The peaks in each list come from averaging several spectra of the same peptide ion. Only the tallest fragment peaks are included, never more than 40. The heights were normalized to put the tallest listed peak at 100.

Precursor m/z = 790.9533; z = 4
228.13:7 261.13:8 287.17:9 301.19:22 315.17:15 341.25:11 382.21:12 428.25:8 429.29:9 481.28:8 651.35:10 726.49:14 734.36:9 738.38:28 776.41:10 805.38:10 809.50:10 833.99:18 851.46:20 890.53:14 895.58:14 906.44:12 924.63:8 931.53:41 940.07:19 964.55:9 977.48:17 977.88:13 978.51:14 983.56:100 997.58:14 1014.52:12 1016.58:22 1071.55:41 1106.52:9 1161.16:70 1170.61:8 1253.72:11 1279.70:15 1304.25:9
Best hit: IVGVGQTGKPMVDVIGWRLDDVVALIKGPK [99%]
Elemental formula: C144H242N38O39S | Monoisotopic mass: 3159.7842 Da | Share of listed intensity explained: 53% | Cleavages seen: 14 of 29 | Order not fixed by the main ion series: G5-Q6, T7-K9, P10-V12, G16-D21, A24-I26, G28-K30
Ions assigned: 287.17 (int TGK), 301.19 (y3), 429.29 (y4), 726.49 (y7), 833.99 (y15^2+), 890.53 (y16^2+), 924.63 (y9), 931.53 (y26^3+), 940.07 (y17^2+), 964.55 (y27^3+), 983.56 (y28^3+), 997.58 (y18^2+), 1016.58 (y29^3+), 1161.16 (y21^2+), 1304.25 (y24^2+)

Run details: Source species: Escherichia coli. MS2 fragmentation method: HCD.